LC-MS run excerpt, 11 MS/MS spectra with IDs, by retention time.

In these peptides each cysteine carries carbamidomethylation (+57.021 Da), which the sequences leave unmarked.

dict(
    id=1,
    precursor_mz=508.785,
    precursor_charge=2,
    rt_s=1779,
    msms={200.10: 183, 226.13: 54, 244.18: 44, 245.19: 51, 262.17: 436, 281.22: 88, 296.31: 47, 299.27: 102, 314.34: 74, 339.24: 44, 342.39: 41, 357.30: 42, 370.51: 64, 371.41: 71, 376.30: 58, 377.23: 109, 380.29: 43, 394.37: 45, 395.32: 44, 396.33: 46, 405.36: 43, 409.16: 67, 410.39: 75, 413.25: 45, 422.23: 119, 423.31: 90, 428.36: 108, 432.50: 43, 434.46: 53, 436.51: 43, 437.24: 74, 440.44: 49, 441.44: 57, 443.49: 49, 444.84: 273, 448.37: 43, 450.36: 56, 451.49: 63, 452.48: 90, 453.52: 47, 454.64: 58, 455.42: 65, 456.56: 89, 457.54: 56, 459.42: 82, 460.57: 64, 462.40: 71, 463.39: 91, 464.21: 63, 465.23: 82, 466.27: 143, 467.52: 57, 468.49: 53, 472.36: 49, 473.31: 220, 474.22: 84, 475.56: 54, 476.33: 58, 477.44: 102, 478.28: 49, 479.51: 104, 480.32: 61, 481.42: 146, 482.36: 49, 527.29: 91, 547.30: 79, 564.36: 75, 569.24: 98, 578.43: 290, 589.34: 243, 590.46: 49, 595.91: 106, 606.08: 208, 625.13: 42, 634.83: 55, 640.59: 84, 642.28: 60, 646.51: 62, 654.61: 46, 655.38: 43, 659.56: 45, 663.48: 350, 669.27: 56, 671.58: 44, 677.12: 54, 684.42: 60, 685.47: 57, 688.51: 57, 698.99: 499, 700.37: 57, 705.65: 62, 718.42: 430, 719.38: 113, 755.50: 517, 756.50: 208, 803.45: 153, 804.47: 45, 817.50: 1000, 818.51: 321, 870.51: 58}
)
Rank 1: AKVEVLDDK
Reliability: high
Share of listed intensity explained: 42%
Protein's organism: Mesomycoplasma hyopneumoniae
Peak labels:
ion	m/z
y2 +DK	262.17
y3 +D	377.23
y5 +VL	589.34
y6 +E	718.42
y7 +V	817.50
b2 +AK	200.10
b3 +V	299.27
b4 +E	428.36
b5 +V	527.29
b6 +L	640.59
b7 +D	755.50
b8 +D	870.51
y2-H2O	244.18
y2-NH3	245.19
y6-H2O	700.37
b3-H2O	281.22
b4-H2O	410.39
y4-NH3 or y8²⁺	473.31
y5 M+1	590.46
y6 M+1	719.38
b7 M+1	756.50
y7 M+1	818.51

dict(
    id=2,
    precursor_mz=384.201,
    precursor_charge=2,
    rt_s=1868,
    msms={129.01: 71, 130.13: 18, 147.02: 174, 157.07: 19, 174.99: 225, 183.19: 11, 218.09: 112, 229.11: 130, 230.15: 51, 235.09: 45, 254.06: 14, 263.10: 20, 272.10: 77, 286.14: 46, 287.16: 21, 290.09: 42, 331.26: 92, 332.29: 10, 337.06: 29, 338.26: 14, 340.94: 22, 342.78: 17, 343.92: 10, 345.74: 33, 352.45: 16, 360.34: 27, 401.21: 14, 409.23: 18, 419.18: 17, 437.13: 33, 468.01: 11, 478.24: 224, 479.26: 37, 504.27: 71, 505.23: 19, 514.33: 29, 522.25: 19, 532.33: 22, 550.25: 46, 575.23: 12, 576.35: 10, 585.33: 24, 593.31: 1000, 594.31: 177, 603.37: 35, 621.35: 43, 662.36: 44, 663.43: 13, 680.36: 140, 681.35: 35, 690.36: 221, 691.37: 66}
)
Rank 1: SSDFIAK
Reliability: high
Share of listed intensity explained: 71%
Protein's organism: Mesomycoplasma hyopneumoniae
Peak labels:
ion	m/z
y2 +AK	218.09
y3 +I	331.26
y4 +F	478.24
y5 +D	593.31
y6 +S	680.36
b2 +SS	174.99
b3 +D	290.09
b4 +F	437.13
b5 +I	550.25
b6 +A	621.35
y1-H2O	129.01
y6-H2O	662.36
b3-H2O	272.10
b5-H2O	532.33
b6-H2O	603.37
a2 or y1	147.02
y4 M+1	479.26
y5 M+1	594.31
y6-H2O M+1	663.43
y6 M+1	681.35

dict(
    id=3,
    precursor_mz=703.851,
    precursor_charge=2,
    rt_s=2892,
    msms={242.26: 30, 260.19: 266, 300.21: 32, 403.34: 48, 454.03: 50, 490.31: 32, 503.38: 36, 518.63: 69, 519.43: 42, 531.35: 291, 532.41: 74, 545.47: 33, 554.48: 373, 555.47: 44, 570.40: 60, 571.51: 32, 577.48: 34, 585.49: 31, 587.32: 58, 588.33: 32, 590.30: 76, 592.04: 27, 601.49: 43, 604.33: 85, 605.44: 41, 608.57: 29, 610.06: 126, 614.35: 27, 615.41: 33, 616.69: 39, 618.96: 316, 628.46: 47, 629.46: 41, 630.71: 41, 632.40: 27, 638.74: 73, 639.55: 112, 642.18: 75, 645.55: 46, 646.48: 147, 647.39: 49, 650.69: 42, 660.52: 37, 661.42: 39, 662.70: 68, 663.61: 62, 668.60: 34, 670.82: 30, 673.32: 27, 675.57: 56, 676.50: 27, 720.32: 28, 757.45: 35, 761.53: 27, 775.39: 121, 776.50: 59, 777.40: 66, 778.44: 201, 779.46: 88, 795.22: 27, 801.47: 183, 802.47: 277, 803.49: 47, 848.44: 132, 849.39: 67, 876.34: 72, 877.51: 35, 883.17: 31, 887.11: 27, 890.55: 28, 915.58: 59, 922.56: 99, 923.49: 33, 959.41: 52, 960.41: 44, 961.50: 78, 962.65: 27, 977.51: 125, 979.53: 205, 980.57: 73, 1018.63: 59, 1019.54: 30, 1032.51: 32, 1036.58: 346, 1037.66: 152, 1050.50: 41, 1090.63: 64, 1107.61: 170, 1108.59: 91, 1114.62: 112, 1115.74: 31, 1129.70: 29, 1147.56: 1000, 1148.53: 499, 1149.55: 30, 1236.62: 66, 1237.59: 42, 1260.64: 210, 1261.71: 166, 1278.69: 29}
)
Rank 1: GIEAGGFEDRDIK
Reliability: high
Share of listed intensity explained: 63%
Protein's organism: Mesomycoplasma hyopneumoniae
Peak labels:
ion	m/z
y2 +IK	260.19
y4 +RD	531.35
y5 +D	646.48
y6 +E	775.39
y7 +F	922.56
y8 +G	979.53
y9 +G	1036.58
y10 +A	1107.61
y10²⁺	554.48
y11 +E	1236.62
y11²⁺	618.96
b3 +GIE	300.21
b7	632.40
b8 +E	761.53
b9 +D	876.34
b10 +R	1032.51
b11 +D	1147.56
b12 +I	1260.64
y2-H2O	242.26
y5-H2O	628.46
y6-H2O	757.45
y8-H2O	961.50
y9-H2O	1018.63
y11-H2O²⁺	610.06
b7-H2O	614.35
a7	604.33
a9	848.44
y4 M+1	532.41
y5 M+1	647.39
y6 M+1	776.50
b9 M+1	877.51
y7 M+1	923.49
y8-H2O M+1	962.65
y8 M+1	980.57
y9 M+1	1037.66
y10 M+1	1108.59
b11 M+1	1148.53
y11 M+1	1237.59
b12 M+1	1261.71

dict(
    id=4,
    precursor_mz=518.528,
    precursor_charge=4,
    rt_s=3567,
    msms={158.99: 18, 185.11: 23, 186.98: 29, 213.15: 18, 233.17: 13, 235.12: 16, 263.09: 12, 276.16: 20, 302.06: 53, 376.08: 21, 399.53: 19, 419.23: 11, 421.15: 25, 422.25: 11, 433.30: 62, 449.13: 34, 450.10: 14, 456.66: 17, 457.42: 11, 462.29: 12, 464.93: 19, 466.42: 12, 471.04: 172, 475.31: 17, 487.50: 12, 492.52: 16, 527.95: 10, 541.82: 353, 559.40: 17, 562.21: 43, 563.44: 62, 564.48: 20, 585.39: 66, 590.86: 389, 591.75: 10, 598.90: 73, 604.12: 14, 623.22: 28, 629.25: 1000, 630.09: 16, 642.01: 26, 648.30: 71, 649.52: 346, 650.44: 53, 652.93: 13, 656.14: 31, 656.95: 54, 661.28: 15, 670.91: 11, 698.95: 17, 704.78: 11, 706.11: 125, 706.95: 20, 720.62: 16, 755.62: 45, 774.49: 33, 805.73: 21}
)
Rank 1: DADFIVITAGRPQKPGETR
Reliability: high
Share of listed intensity explained: 76%
Protein's organism: Mesomycoplasma hyopneumoniae
Peak labels:
ion	m/z
y2 +TR	276.16
y10²⁺	563.44
y11²⁺ +A	598.90
y12²⁺ +T	649.52
y13²⁺ +I	706.11
y13³⁺	471.04
y14²⁺ +V	755.62
y15³⁺ +I	541.82
y16³⁺ +F	590.86
b2 +DA	186.98
b3 +D	302.06
b4 +F	449.13
b5 +I	562.21
b7 +VI	774.49
a4	421.15
y17³⁺ or b12²⁺	629.25
b4 M+1	450.10

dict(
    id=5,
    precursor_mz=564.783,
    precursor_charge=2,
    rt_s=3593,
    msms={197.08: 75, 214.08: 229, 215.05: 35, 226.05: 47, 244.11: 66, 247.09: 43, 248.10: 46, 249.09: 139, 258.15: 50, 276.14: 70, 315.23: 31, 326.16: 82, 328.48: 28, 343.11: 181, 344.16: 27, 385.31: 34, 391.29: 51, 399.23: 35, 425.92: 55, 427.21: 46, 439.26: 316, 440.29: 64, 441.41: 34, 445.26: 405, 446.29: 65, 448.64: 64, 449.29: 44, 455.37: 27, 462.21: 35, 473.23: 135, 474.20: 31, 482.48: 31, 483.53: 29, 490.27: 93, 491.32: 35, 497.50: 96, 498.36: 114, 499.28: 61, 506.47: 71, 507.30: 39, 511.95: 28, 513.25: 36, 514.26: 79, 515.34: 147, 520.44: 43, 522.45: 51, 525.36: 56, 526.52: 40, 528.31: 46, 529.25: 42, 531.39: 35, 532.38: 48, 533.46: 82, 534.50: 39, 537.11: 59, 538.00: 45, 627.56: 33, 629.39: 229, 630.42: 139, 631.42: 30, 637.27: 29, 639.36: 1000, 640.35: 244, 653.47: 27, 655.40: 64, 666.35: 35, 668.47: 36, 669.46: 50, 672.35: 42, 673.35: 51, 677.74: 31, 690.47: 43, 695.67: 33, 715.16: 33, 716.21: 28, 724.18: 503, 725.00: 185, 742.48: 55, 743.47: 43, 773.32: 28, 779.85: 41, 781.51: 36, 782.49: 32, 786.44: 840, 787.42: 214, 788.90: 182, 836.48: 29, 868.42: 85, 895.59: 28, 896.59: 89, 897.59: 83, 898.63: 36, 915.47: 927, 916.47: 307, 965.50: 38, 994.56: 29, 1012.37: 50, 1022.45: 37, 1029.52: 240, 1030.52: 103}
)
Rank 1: VNEFSIYEK
Reliability: high
Share of listed intensity explained: 54%
Protein's organism: Mesomycoplasma hyopneumoniae
Peak labels:
ion	m/z
y2 +EK	276.14
y3 +Y	439.26
y5 +SI	639.36
y6 +F	786.44
y7 +E	915.47
y8 +N	1029.52
y8²⁺	515.34
b2 +VN	214.08
b3 +E	343.11
b4 +F	490.27
b6 +SI	690.47
y2-H2O	258.15
b2-NH3	197.08
b3-NH3	326.16
b4-NH3	473.23
b6-H2O	672.35
b6-NH3	673.35
b7-NH3	836.48
b8-NH3	965.50
a3	315.23
y3 M+1	440.29
b4-NH3 M+1	474.20
b4 M+1	491.32
y5 M+1	640.35
y6 M+1	787.42
y7 M+1	916.47
y8 M+1	1030.52

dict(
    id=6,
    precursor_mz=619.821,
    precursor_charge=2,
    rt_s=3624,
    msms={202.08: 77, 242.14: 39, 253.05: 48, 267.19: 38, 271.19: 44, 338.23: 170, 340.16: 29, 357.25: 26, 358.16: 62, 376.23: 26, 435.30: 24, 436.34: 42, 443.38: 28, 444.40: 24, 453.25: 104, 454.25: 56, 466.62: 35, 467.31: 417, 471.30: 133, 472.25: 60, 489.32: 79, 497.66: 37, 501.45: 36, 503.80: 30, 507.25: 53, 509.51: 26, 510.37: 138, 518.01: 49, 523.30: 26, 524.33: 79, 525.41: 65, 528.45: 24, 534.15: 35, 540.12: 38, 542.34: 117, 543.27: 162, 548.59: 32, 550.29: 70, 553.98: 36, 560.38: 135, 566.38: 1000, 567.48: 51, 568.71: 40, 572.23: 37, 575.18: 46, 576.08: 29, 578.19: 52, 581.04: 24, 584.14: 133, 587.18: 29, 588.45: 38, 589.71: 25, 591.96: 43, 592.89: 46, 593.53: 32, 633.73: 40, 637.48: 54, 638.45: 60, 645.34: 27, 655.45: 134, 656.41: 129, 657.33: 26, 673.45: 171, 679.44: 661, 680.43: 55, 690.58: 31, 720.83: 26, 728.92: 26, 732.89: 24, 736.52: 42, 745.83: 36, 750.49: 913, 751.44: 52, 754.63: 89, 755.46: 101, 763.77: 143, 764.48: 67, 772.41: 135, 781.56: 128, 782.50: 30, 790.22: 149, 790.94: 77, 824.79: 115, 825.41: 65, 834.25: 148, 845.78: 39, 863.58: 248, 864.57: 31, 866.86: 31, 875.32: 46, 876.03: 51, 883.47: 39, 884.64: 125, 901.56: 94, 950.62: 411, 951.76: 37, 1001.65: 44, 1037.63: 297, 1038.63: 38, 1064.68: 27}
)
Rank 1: NSSSLAIVEYR
Reliability: high
Share of listed intensity explained: 63%
Protein's organism: Mesomycoplasma hyopneumoniae
Peak labels:
ion	m/z
y2 +YR	338.23
y3 +E	467.31
y4 +V	566.38
y5 +I	679.44
y6 +A	750.49
y7 +L	863.58
y8 +S	950.62
y9 +S	1037.63
b2 +NS	202.08
b4 +SS	376.23
b5 +L	489.32
b6 +A	560.38
b7 +I	673.45
b8 +V	772.41
b9 +E	901.56
b10 +Y	1064.68
y9-H2O²⁺	510.37
b3-H2O	271.19
b4-H2O	358.16
b5-H2O	471.30
b6-H2O	542.34
b6-NH3	543.27
b7-H2O	655.45
b8-NH3	755.46
b9-H2O	883.47
y4 M+1	567.48
y5 M+1	680.43
y6 M+1	751.44
y7 M+1	864.57
y8 M+1	951.76
y9 M+1	1038.63

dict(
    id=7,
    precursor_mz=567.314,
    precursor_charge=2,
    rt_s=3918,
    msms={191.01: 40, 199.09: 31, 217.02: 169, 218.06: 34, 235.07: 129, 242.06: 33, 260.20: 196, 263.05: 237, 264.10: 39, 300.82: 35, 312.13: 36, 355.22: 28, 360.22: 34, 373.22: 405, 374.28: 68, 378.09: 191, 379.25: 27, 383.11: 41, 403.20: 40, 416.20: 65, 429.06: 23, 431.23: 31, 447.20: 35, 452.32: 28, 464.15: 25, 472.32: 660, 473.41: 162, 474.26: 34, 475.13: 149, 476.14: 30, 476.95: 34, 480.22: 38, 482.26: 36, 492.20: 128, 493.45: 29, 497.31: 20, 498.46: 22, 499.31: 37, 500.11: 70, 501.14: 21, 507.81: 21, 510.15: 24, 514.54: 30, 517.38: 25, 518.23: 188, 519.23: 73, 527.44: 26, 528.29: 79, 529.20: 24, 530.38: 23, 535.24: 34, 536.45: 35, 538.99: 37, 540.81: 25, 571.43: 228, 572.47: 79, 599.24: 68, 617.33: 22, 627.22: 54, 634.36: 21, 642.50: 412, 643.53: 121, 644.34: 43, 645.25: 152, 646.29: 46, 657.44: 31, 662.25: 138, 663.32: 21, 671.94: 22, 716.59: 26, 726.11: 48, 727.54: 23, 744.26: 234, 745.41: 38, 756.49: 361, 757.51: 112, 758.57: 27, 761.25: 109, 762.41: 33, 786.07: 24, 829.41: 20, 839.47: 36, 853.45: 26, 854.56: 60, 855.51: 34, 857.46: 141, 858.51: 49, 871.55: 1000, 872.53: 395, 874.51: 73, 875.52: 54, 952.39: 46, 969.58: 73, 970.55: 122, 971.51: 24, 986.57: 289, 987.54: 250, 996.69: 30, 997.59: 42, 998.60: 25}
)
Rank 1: FDDNAVVIIK
Reliability: high
Share of listed intensity explained: 73%
Protein's organism: Mesomycoplasma hyopneumoniae
Peak labels:
ion	m/z
y2 +IK	260.20
y3 +I	373.22
y4 +V	472.32
y5 +V	571.43
y6 +A	642.50
y7 +N	756.49
y8 +D	871.55
y9 +D	986.57
b2 +FD	263.05
b3 +D	378.09
b4 +N	492.20
b6 +AV	662.25
b7 +V	761.25
b8 +I	874.51
b9 +I	987.54
b3-H2O	360.22
b4-NH3	475.13
b6-NH3	645.25
b7-NH3	744.26
b8-NH3	857.46
b9-NH3	970.55
a2	235.07
a4	464.15
y3 M+1	374.28
b3 M+1	379.25
y4 M+1	473.41
b4-NH3 M+1	476.14
y5 M+1	572.47
y6 M+1	643.53
b6-NH3 M+1	646.29
b6 M+1	663.32
b7-NH3 M+1	745.41
y7 M+1	757.51
b7 M+1	762.41
b8-NH3 M+1	858.51
y8 M+1	872.53
b9-NH3 M+1	971.51

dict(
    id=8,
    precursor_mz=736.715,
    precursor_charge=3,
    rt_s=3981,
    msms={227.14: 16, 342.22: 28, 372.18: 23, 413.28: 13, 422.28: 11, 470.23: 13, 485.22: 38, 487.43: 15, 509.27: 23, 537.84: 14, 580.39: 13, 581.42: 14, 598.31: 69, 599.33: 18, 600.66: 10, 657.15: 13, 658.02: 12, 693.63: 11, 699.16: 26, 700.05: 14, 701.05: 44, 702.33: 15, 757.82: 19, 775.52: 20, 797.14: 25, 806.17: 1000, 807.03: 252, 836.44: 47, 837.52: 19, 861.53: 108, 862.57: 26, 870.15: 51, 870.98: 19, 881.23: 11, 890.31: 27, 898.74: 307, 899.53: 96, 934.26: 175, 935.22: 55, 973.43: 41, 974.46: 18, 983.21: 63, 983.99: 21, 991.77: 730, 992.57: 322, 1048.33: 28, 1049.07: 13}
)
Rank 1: IIDAGQPLSLQVHPDDQYAK
Reliability: high
Share of listed intensity explained: 67%
Protein's organism: Mesomycoplasma hyopneumoniae
Peak labels:
ion	m/z
y4	509.27
y7 +PDD	836.44
y8 +H	973.43
y12²⁺	701.05
y14²⁺ +PL	806.17
y15²⁺ +Q	870.15
y16²⁺ +G	898.74
y17²⁺ +A	934.26
y18²⁺ +D	991.77
y19²⁺ +I	1048.33
y19³⁺	699.16
b3 +IID	342.22
b6 +AGQ	598.31
y14-H2O²⁺	797.14
b6 M+1	599.33
y7 M+1	837.52
y8 M+1	974.46

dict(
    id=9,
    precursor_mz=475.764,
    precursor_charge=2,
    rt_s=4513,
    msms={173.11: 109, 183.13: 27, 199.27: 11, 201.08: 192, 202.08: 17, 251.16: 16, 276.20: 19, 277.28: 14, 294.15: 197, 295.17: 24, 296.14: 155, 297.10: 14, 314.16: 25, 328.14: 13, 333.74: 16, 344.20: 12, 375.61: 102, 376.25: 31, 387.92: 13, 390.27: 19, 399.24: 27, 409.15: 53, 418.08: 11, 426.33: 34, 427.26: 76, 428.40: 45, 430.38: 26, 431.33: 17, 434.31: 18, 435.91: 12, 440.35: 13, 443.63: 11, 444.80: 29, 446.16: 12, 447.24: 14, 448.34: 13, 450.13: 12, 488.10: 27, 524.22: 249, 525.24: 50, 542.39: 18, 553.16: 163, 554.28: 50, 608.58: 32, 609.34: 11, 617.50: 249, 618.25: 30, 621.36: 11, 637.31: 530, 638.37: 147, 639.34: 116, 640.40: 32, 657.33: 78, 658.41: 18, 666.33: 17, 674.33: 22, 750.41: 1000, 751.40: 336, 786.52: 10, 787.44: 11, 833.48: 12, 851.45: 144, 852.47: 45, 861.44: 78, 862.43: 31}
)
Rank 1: VTILDDFK
Reliability: high
Share of listed intensity explained: 72%
Protein's organism: Mesomycoplasma hyopneumoniae
Peak labels:
ion	m/z
y2 +FK	294.15
y3 +D	409.15
y4 +D	524.22
y5 +L	637.31
y6 +I	750.41
y6²⁺	375.61
y7 +T	851.45
y7²⁺	426.33
b2 +VT	201.08
b3 +I	314.16
b4 +L	427.26
b6 +DD	657.33
b2-H2O	183.13
b3-H2O	296.14
a2	173.11
a4	399.24
y4 M+1	525.24
y5 M+1	638.37
b6 M+1	658.41
y6 M+1	751.40
y7 M+1	852.47

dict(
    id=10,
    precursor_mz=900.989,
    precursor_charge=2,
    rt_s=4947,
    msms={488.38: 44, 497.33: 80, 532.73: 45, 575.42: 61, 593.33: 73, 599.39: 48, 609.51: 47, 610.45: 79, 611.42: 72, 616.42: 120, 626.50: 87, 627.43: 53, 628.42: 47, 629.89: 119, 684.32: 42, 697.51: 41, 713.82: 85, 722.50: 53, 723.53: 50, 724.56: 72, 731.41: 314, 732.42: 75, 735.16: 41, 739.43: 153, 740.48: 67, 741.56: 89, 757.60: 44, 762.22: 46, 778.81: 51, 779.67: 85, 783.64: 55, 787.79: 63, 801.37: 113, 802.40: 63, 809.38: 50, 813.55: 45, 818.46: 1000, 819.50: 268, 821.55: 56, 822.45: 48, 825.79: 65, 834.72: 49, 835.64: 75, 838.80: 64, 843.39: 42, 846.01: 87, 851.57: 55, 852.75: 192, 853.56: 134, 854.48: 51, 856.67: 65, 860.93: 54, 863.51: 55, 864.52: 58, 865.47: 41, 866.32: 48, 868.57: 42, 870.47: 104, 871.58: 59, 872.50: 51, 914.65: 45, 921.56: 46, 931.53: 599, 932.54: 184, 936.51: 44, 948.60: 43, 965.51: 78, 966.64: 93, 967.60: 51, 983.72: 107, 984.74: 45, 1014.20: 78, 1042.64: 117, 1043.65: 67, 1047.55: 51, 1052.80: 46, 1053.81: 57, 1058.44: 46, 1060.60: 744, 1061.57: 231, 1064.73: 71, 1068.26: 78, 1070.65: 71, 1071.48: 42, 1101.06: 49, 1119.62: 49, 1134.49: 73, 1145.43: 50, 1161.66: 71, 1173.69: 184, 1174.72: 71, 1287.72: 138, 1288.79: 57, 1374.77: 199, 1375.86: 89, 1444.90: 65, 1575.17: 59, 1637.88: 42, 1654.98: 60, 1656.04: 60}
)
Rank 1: ILSLSNLEISDQNNIK
Reliability: high
Share of listed intensity explained: 58%
Protein's organism: Mesomycoplasma hyopneumoniae
Peak labels:
ion	m/z
y4	488.38
y5 +Q	616.42
y6 +D	731.41
y7 +S	818.46
y8 +I	931.53
y9 +E	1060.60
y10 +L	1173.69
y11 +N	1287.72
y12 +S	1374.77
b7	741.56
b8 +E	870.47
b9 +I	983.72
b10 +S	1070.65
b15	1654.98
y5-NH3	599.39
y7-NH3	801.37
b5-NH3	497.33
b6-H2O	610.45
b7-NH3	724.56
b9-NH3	966.64
b15-NH3	1637.88
a10 or y9-H2O	1042.64
y6 M+1	732.42
y7-NH3 M+1	802.40
y7 M+1	819.50
b8 M+1	871.58
y8 M+1	932.54
b9-NH3 M+1	967.60
b9 M+1	984.74
y9 M+1	1061.57
b10 M+1	1071.48
y10 M+1	1174.72
y11 M+1	1288.79
y12 M+1	1375.86
b15 M+1	1656.04

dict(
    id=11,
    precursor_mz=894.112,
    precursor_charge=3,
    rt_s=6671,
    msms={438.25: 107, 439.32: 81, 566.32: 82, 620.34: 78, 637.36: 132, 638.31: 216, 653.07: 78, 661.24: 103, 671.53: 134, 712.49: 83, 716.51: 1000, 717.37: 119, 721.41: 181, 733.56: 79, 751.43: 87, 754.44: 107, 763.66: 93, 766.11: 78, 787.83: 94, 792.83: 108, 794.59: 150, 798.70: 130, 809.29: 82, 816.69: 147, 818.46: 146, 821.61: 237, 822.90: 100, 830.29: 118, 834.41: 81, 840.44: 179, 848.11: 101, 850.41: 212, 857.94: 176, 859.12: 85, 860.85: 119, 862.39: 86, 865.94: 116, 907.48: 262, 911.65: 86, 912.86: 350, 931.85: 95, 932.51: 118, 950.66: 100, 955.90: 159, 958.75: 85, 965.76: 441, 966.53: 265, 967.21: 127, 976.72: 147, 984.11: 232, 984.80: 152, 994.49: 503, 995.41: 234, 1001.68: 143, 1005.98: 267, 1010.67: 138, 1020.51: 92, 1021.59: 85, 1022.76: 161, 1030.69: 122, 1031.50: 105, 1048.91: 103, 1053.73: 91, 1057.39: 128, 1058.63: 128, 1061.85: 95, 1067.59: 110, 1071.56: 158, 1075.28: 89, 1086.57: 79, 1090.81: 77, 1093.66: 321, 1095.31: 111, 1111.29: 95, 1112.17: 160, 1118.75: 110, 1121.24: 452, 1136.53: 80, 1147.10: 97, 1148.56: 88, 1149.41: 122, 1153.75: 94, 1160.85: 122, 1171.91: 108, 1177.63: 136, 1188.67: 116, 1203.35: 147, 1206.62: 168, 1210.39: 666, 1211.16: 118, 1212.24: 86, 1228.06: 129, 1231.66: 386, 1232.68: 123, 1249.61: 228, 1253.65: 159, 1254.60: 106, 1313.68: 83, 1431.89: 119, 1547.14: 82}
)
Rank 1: VVELTEFACSIPQLVSGETQMVSR
Reliability: high
Share of listed intensity explained: 36%
Protein's organism: Mesomycoplasma hyopneumoniae
Peak labels:
ion	m/z
y5	620.34
y6 +T	721.41
y7 +E	850.41
y8 +G	907.48
y9 +S	994.49
y10 +V	1093.66
y11 +L	1206.62
y13²⁺ +PQ	716.51
y15²⁺ +SI	816.69
y18²⁺ +FAC	1005.98
b7	818.46
b10 +ACS	1136.53
b11 +I	1249.61
b14²⁺ +PQL	794.59
b20²⁺	1095.31
b21²⁺ +M	1160.85
b22²⁺ +V	1210.39
b23²⁺ +S	1253.65
y11-H2O	1188.67
b11-H2O	1231.66
y9 M+1	995.41
b11-H2O M+1	1232.68

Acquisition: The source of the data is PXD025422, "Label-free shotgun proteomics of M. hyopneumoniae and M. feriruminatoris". The study covers Mesomycoplasma hyopneumoniae 232 and Mycoplasma feriruminatoris. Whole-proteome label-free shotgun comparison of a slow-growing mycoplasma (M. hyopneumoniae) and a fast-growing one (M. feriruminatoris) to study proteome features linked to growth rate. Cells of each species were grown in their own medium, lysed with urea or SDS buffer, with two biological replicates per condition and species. Sample details: strain: 232; material: cells; medium: Hayflick medium without glucose with 0.5% sodium pyruvate; time: 48 h growth. Digestion was done with trypsin. Acquired on LTQ Orbitrap Velos with CID. Fragments were measured at unit resolution, so match them within 0.5 m/z.